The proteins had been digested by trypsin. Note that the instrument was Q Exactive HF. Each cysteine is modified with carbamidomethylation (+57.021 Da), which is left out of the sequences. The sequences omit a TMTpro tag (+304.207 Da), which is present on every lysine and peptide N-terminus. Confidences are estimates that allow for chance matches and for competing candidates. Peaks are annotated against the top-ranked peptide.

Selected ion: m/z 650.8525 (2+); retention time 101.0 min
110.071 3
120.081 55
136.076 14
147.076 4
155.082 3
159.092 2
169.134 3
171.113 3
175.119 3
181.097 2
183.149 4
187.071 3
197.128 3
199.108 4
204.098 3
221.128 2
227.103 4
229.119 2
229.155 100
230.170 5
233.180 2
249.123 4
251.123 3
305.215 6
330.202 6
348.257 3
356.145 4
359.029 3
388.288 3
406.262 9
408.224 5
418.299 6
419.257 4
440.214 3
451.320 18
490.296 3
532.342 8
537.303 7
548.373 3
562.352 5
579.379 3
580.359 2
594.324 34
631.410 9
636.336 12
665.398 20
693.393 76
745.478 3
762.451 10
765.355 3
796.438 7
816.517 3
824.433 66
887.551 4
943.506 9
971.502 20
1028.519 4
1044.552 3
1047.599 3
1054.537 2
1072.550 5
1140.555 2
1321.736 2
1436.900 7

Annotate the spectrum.
y2 229.155 | y3 330.202 | b1 406.262 | b2 537.303 | b3 594.324 | b4 693.393 | b5 824.433 | b6 971.502 | b7 1072.550 | b7-H2O 1054.537 | a4 665.398 | a5 796.438 | a6 943.506 | a7 1044.552 | internal-TP-CO 171.113 | internal-TP-H2O 181.097 | internal-TP 199.108 | internal-FT-CO 221.128 | internal-FT 249.123 | imm. F 120.081 | intact tag 305.215

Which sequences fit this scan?
* TMGVMFTPL (high, 99%)

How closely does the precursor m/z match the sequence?
The m/z calculates to 650.8519, so the error is +1.0 ppm.

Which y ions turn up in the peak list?
y2 and y3.